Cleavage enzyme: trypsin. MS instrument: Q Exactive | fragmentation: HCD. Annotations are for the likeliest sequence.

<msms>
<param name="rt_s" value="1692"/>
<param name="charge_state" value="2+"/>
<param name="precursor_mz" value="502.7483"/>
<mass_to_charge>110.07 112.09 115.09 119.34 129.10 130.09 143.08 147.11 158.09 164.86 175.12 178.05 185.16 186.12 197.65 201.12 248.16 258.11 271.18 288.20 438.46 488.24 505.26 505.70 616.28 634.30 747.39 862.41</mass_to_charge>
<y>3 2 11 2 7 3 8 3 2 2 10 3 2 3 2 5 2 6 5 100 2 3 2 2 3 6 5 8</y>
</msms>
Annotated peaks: a2 = 115.09; y1-H2O = 129.10; y1-NH3 = 130.09; b2 = 143.08; y1 = 147.11; y2 = 248.16; b3 = 258.11; y4 = 505.26; y5 = 634.30; y6 = 747.39; y7 = 862.41
Plausible peptides: {"AADLEQETK": "99%"}
Mods: none
Molecular formula: C41H69N11O18
Error: -0.2 ppm
Bond coverage: 6 of 8
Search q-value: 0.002
Measured neutral mass: 1003.482 Da
Stretches of unproven order: Q6-E7